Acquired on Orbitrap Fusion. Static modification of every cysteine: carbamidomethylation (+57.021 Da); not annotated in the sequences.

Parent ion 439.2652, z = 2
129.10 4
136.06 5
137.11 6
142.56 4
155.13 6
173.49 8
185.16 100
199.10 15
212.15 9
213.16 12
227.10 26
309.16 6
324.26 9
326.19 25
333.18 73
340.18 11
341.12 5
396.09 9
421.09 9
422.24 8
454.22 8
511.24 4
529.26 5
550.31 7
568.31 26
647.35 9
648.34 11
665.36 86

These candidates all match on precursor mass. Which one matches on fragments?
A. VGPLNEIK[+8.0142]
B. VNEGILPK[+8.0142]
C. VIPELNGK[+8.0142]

Final answer: C, VIPELNGK[+8.0142]. Matching b and y ions: 1 for A, 1 for B and 7 for C.

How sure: confident
Peak assignments:
m/z 185.16: a(2)
m/z 665.36: y(6)
m/z 333.18: y(6) 2+
m/z 568.31: y(5)
m/z 227.10: PE internal
m/z 326.19: y(3)
m/z 199.10: PE-CO internal
m/z 213.16: b(2)
m/z 648.34: y(6)-NH3
m/z 340.18: IPE internal
m/z 212.15: y(2)
m/z 647.35: y(6)-H2O
m/z 454.22: PELN internal
m/z 422.24: y(4)-NH3
m/z 550.31: y(5)-H2O
m/z 155.13: y(1)
m/z 309.16: y(3)-NH3
m/z 137.11: y(1)-H2O
m/z 511.24: PELNG internal